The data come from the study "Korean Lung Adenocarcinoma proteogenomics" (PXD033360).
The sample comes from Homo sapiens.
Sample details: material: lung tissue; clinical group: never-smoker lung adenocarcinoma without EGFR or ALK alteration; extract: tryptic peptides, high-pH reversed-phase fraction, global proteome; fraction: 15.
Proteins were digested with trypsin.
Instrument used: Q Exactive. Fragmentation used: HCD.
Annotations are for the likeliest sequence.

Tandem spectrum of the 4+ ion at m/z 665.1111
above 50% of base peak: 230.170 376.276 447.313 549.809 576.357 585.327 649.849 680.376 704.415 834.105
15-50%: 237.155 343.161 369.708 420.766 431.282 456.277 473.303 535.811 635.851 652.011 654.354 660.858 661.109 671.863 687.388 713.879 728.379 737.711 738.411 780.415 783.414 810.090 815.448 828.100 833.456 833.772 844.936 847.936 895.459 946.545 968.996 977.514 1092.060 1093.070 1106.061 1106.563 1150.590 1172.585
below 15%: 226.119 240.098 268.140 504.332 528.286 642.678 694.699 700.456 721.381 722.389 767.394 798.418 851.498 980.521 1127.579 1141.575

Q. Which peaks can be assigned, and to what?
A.
376.276  y1 +K[TMT6plex]
447.313  y2 +A
576.357  y3 +E
704.415  y4 +Q
833.456  y5 +E
946.545  y6 +L
680.376  y9^2 +QRE
780.415  y11^2 +AE
844.936  y12^2 +E
895.459  y13^2 +T
980.521  y15^2 +GL
1093.070  y17^2 +PQ
473.303  b2 +[TMT6plex]-SR
237.155  b2^2
549.809  b8^2
585.327  b9^2 +A
649.849  b10^2 +E
713.879  b11^2 +Q
528.286  b12^3 +R
977.514  b15^2 +ELE
652.011  b15^3
694.699  b16^3 +Q
1106.061  b17^2 +E
737.711  b17^3
1141.575  b18^2 +A
687.388  y4-NH3
815.448  y5-H2O
671.863  y9-NH3^2
456.277  b2-NH3
738.411  b5-NH3
369.708  b5-NH3^2
851.498  b6-NH3
783.414  b12-NH3^2
847.936  b13-NH3^2
968.996  b15-NH3^2
660.858  precursor-NH3^4
226.119  int PQ
230.170  cleaved tag
661.109  precursor-NH3^4+i
1106.563  b17^2+i

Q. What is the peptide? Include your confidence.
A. [TMT6plex]-SRPQGLTEAEQRELEQEAK[TMT6plex], 0.99